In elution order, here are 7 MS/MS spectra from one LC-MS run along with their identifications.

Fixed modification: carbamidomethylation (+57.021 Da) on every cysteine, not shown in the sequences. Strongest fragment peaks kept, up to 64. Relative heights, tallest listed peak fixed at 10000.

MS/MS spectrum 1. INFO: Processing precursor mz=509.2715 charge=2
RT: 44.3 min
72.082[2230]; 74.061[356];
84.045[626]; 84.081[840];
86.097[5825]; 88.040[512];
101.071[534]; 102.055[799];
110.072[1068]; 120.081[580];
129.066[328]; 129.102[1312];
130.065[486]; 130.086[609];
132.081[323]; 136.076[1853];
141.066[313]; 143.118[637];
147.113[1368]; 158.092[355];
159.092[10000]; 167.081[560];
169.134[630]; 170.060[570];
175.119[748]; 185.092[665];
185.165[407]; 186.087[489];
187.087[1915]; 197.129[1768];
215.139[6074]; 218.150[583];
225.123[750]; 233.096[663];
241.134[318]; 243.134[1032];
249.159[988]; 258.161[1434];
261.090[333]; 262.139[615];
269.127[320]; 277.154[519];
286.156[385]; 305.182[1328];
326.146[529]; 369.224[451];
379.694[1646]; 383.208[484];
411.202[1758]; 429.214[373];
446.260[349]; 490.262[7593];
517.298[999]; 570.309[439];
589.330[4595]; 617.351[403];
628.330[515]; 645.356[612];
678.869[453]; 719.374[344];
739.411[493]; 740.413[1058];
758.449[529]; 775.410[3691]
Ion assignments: 147.113 -> y1+ +K, 218.150 -> y2+ +A, 305.182 -> y3+ +S, 490.262 -> y5+ +GQ, 589.330 -> y6+ +V, 775.410 -> y7+ +W, 243.134 -> b2+ +EL, 429.214 -> b3+ +W, 129.102 -> y1-H2O+, 130.086 -> y1-NH3+, 379.694 -> y7-NH3++, 225.123 -> b2-H2O+, 411.202 -> b3-H2O+, 102.055 -> a1+, 215.139 -> a2+, 158.092 -> internal-GQ-CO, 186.087 -> internal-GQ, 258.161 -> internal-WV-CO, 286.156 -> internal-WV, 72.082 -> imm V, 84.045 -> imm E-H2O, 84.081 -> imm K-NH3, 86.097 -> imm L/I, 101.071 -> imm Q, 159.092 -> imm W
Peptide candidates:
  ELWVGQSAK (prob. 0.99)
Elemental formula: C46H72N12O14
Explained intensity: 69%

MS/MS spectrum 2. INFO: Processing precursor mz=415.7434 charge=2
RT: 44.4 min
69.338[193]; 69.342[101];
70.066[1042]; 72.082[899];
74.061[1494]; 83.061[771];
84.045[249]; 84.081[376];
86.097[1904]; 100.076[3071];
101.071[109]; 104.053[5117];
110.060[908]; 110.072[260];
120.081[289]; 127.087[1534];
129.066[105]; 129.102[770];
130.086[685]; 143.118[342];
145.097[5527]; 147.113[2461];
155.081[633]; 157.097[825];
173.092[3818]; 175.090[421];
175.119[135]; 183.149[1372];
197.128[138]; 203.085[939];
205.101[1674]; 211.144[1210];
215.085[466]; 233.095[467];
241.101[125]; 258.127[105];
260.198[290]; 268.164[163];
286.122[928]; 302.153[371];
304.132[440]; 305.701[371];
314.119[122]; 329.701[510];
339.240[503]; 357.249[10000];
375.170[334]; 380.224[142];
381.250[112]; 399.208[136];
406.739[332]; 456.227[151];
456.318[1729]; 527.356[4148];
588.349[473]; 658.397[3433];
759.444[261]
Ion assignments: 147.113 -> y1+ +K, 260.198 -> y2+ +I, 357.249 -> y3+ +P, 456.318 -> y4+ +V, 527.356 -> y5+ +A, 658.397 -> y6+ +M, 329.701 -> y6++, 759.444 -> y7+ +T, 380.224 -> y7++, 173.092 -> b2+ +AT, 304.132 -> b3+ +M, 375.170 -> b4+ +A, 129.102 -> y1-H2O+, 130.086 -> y1-NH3+, 339.240 -> y3-H2O+, 155.081 -> b2-H2O+, 286.122 -> b3-H2O+, 456.227 -> b5-H2O+, 145.097 -> a2+, 406.739 -> prec-H2O++, 175.090 -> internal-MA-CO, 183.149 -> internal-PI-CO, 197.128 -> internal-VP, 203.085 -> internal-MA, 205.101 -> internal-TM-CO, 211.144 -> internal-PI, 215.085 -> internal-TM-H2O, 233.095 -> internal-TM, 268.164 -> internal-AVP, 302.153 -> internal-MAV, 381.250 -> internal-AVPI, 399.208 -> internal-MAVP, 70.066 -> imm P, 72.082 -> imm V, 74.061 -> imm T, 84.081 -> imm K-NH3, 86.097 -> imm L/I, 104.053 -> imm M
Peptide candidates:
  ATMAVPIK (prob. 0.99)
Elemental formula: C37H67N9O10S
Explained intensity: 85%

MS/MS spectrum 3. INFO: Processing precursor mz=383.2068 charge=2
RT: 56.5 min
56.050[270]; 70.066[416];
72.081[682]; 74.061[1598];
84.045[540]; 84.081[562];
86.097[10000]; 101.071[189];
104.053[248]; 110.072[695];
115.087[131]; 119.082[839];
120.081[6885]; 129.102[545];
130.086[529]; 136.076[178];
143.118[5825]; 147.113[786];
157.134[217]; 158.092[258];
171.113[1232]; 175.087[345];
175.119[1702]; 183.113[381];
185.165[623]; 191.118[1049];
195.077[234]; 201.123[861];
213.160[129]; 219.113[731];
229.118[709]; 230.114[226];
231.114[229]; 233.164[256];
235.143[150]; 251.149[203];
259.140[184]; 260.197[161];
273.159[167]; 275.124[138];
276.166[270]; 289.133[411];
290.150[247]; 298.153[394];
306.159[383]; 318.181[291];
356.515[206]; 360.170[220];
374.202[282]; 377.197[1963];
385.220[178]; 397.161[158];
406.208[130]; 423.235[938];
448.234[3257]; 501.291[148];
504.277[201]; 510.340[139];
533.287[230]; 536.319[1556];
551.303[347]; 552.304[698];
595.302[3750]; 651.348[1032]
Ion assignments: 175.119 -> y1+ +R, 306.159 -> y2+ +M, 377.197 -> y3+ +A, 448.234 -> y4+ +A, 595.302 -> y5+ +F, 298.153 -> y5++, 171.113 -> b2+ +GL, 318.181 -> b3+ +F, 158.092 -> y1-NH3+, 289.133 -> y2-NH3+, 360.170 -> y3-NH3+, 143.118 -> a2+, 374.202 -> prec-H2O++, 191.118 -> internal-FA-CO, 219.113 -> internal-FA, 290.150 -> internal-FAA, 86.097 -> imm L/I, 104.053 -> imm M, 120.081 -> imm F
Peptide candidates:
  GLFAAMR (prob. 0.98)
Elemental formula: C34H56N10O8S
Explained intensity: 67%

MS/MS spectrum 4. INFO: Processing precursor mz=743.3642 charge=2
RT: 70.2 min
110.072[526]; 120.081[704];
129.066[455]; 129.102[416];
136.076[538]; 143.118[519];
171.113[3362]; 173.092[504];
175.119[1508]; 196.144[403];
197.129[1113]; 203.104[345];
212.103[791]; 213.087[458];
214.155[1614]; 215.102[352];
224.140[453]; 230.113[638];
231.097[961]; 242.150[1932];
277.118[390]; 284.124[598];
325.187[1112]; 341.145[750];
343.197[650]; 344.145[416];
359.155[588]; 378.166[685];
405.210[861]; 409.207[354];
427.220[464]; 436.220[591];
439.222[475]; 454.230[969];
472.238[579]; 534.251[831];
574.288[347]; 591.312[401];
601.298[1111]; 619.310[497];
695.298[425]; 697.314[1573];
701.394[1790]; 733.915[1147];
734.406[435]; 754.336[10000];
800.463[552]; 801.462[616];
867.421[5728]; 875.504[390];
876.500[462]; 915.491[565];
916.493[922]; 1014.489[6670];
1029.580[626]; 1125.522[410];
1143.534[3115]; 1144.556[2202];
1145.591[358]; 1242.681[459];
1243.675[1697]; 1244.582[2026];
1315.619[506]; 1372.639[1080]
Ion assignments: 175.119 -> y1+ +R, 405.210 -> y3+ +TE, 534.251 -> y4+ +E, 697.314 -> y5+ +Y, 754.336 -> y6+ +G, 867.421 -> y7+ +L, 1014.489 -> y8+ +F, 1143.534 -> y9+ +E, 1244.582 -> y10+ +T, 1315.619 -> y11+ +A, 1372.639 -> y12+ +G, 171.113 -> b2+ +LG, 242.150 -> b3+ +A, 343.197 -> b4+ +T, 472.238 -> b5+ +E, 619.310 -> b6+ +F, 1125.522 -> y9-H2O+, 224.140 -> b3-H2O+, 325.187 -> b4-H2O+, 454.230 -> b5-H2O+, 601.298 -> b6-H2O+, 143.118 -> a2+, 214.155 -> a3+, 591.312 -> a6+, 129.066 -> internal-GA, 173.092 -> internal-AT, 203.104 -> internal-TE-CO, 212.103 -> internal-GAT-H2O, 213.087 -> internal-TE-H2O, 230.113 -> internal-GAT, 231.097 -> internal-TE, 277.118 -> internal-EF, 359.155 -> internal-GATE, 378.166 -> internal-TEF, 120.081 -> imm F, 136.076 -> imm Y
Peptide candidates:
  LGATEFLGYETER (prob. 0.99)
Elemental formula: C66H100N16O23
Explained intensity: 74%

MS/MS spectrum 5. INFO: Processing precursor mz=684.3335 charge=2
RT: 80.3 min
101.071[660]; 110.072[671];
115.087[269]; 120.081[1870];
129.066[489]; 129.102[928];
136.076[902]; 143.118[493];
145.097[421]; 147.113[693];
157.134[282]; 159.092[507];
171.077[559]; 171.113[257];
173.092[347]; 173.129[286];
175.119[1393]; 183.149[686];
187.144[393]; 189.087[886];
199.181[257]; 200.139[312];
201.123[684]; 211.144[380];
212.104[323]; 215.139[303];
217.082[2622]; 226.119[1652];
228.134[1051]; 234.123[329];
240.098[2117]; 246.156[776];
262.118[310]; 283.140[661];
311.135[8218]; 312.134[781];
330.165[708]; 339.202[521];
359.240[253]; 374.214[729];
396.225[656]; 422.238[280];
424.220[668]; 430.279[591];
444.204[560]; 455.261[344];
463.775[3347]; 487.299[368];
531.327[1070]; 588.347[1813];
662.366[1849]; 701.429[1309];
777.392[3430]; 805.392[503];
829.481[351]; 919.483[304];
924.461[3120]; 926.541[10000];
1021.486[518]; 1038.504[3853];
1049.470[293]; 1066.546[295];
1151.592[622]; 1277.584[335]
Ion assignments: 175.119 -> y1+ +R, 246.156 -> y2+ +A, 359.240 -> y3+ +L, 430.279 -> y4+ +A, 531.327 -> y5+ +T, 662.366 -> y6+ +M, 777.392 -> y7+ +D, 924.461 -> y8+ +F, 1038.504 -> y9+ +N, 1151.592 -> y10+ +I, 217.082 -> b2+ +TD, 330.165 -> b3+ +I, 444.204 -> b4+ +N, 1021.486 -> y9-NH3+, 189.087 -> a2+, 120.081 -> imm F
Peptide candidates:
  TDINFDMTALAR (prob. 0.99)
Elemental formula: C58H94N16O20S
Explained intensity: 33%

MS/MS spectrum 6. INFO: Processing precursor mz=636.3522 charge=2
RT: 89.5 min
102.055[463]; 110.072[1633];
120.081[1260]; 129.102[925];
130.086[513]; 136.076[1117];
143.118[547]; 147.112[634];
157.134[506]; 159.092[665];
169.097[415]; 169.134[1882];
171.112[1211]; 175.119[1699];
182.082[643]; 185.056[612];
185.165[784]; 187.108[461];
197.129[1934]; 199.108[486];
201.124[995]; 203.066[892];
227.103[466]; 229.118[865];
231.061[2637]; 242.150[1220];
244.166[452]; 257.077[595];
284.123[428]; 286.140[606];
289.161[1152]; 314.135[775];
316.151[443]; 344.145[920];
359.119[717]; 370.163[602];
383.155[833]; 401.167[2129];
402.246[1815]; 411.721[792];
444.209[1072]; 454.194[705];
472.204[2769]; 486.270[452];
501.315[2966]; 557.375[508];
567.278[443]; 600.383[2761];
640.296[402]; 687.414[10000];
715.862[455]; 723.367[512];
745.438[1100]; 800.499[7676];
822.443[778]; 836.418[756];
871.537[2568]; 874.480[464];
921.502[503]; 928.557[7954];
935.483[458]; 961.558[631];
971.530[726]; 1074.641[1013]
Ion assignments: 175.119 -> y1+ +R, 289.161 -> y2+ +N, 402.246 -> y3+ +L, 501.315 -> y4+ +V, 600.383 -> y5+ +V, 687.414 -> y6+ +S, 800.499 -> y7+ +L, 871.537 -> y8+ +A, 928.557 -> y9+ +G, 231.061 -> b2+ +DD, 344.145 -> b3+ +L, 401.167 -> b4+ +G, 472.204 -> b5+ +A, 383.155 -> b4-H2O+, 454.194 -> b5-H2O+, 567.278 -> b6-H2O+, 203.066 -> a2+, 316.151 -> a3+, 444.209 -> a5+, 143.118 -> internal-LG-CO, 169.097 -> internal-SV-H2O, 171.112 -> internal-LG, 187.108 -> internal-SV, 201.124 -> internal-LS, 229.118 -> internal-DL, 242.150 -> internal-LGA, 286.140 -> internal-DLG
Peptide candidates:
  DDLGALSVVLNR (prob. 0.99)
Elemental formula: C54H94N16O19
Explained intensity: 68%
Looks chimeric with: EIVHDLEVPEGMGVILR, charge 3, m/z 636.01; its peaks: 557.375 -> y5+, 745.438 -> y7+, 836.418 -> b7+, 874.480 -> y8+, 935.483 -> b8+, 971.530 -> y9+

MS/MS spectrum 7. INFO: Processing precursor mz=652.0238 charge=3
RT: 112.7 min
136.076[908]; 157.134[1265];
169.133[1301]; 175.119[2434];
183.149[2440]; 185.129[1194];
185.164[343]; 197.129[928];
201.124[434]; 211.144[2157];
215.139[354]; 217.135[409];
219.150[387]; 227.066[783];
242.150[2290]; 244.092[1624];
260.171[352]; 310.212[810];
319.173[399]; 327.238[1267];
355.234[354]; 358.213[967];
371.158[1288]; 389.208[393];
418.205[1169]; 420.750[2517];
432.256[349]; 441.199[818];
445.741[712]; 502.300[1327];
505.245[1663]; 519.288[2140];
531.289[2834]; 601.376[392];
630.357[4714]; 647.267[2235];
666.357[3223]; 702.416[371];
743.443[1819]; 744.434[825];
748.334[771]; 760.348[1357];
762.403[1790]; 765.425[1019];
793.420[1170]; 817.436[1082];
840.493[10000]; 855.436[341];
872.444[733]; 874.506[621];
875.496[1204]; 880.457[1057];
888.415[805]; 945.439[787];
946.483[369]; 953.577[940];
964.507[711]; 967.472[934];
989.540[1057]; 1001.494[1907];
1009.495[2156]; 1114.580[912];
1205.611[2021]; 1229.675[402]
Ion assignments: 175.119 -> y1+ +R, 418.205 -> y3+ +QD, 531.289 -> y4+ +I, 630.357 -> y5+ +V, 743.443 -> y6+ +L, 840.493 -> y7+ +P, 420.750 -> y7++, 953.577 -> y8+ +I, 185.129 -> b2+ +AL, 242.150 -> b3+ +G, 355.234 -> b4+ +L, 872.444 -> b9+, 1001.494 -> b10+ +E, 1114.580 -> b11+ +I, 157.134 -> a2+, 327.238 -> a4+, 183.149 -> internal-LP-CO, 211.144 -> internal-LP, 244.092 -> internal-QD, 310.212 -> internal-PLV, 371.158 -> internal-PSGE, 647.267 -> internal-PSGEFE
Peptide candidates:
  ALGLPSGEFEIPLVIQDR (prob. 0.99)
Elemental formula: C89H144N22O27
Explained intensity: 54%

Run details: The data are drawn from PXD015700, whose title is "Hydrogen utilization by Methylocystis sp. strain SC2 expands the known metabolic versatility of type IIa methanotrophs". The material is from Methylocystis hydrogenophila. Sample details: strain: SC2; material: cells. The sample was digested using trypsin. The peptides were measured on Q Exactive.